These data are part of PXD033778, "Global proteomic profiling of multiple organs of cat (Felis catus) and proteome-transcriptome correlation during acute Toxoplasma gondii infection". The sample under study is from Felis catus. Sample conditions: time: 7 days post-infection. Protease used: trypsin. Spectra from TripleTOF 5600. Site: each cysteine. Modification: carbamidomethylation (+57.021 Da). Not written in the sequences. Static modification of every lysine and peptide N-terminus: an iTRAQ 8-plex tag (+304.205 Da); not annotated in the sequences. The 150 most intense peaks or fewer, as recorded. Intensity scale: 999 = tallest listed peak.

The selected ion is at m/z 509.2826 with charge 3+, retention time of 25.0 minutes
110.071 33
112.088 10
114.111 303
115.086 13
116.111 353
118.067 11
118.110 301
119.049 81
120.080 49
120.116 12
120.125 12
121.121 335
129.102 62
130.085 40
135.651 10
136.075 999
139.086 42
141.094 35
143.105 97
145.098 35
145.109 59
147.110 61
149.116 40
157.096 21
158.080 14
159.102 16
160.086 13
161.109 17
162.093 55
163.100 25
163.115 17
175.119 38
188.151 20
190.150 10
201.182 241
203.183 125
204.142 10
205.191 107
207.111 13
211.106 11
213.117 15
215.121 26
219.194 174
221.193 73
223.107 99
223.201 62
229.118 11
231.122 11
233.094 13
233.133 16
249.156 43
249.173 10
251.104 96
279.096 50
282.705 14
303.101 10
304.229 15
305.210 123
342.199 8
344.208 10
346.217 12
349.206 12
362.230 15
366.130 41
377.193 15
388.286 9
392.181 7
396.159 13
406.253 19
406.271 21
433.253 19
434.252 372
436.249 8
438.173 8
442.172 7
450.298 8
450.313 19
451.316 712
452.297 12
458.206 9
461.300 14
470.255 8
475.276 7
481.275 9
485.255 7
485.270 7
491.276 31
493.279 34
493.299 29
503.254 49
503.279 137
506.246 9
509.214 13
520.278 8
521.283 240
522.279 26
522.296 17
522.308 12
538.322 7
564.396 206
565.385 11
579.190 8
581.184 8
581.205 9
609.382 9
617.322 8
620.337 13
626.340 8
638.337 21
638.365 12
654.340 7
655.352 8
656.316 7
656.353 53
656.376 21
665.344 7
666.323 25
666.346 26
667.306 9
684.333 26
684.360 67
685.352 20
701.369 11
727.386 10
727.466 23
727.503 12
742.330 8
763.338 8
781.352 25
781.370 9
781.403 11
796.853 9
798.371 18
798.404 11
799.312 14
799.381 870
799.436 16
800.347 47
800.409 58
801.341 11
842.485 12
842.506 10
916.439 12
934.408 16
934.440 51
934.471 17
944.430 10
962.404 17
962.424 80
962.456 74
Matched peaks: y1 +K = 451.316, y2 +L = 564.396, y2(2+) = 282.705, y3 +Y = 727.466, y4 +D = 842.485, y5(2+) +Y = 503.279, b1 +E = 434.252, b2 +S = 521.283, b3 +Y = 684.360, b4 +D = 799.381, b5 +Y = 962.456, b3-H2O = 666.346, b4-H2O = 781.352, b5-H2O = 944.430, a1 = 406.253, a2 = 493.299, a3 = 656.353, a5 = 934.440, internal-SY-CO = 223.107, internal-SY = 251.104, internal-YD = 279.096, internal-SYD = 366.130, internal-DYL = 392.181, immonium Y = 136.075, tag ion = 305.210, reporter ion = 114.111, reporter ion = 116.111, reporter ion = 118.110, reporter ion = 120.116, reporter ion = 121.121
Match: ESYDYLK (0.99)
Molecular formula: C56[13C]14H108N14[15N]2O21
Calculated mass: 1524.8285 Da
Error: -1.7 ppm
Matched intensity: 65%
Bond coverage: 6 of 6
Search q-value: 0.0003
Residues whose order the peaks leave open: none